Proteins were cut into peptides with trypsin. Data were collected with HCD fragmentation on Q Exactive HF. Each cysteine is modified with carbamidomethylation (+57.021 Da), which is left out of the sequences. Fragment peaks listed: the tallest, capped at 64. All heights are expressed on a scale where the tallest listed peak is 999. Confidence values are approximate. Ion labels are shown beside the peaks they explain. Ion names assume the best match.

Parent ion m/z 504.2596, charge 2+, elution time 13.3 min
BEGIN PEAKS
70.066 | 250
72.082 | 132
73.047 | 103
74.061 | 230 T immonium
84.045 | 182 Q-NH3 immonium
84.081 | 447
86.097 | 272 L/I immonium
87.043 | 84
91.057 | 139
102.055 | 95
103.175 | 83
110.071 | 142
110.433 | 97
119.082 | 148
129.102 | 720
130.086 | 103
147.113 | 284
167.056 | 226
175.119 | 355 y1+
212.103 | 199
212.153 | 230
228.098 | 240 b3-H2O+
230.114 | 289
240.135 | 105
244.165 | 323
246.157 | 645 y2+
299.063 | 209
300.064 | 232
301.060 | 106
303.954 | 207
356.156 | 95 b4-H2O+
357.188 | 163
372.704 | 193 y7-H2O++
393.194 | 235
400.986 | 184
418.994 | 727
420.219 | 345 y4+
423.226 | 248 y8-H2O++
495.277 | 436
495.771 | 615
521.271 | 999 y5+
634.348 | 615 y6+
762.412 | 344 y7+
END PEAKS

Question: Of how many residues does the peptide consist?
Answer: 10 residues in total.

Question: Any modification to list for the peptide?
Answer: The answer is no.

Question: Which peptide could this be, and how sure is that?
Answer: GSTQLTSSAR - 0.99

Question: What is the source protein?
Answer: Obscurin (Obscn, A2AAJ9), residues 7342 to 7351.

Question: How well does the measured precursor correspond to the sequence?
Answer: The theoretical m/z is 504.2594, which gives an error of +0.3 ppm.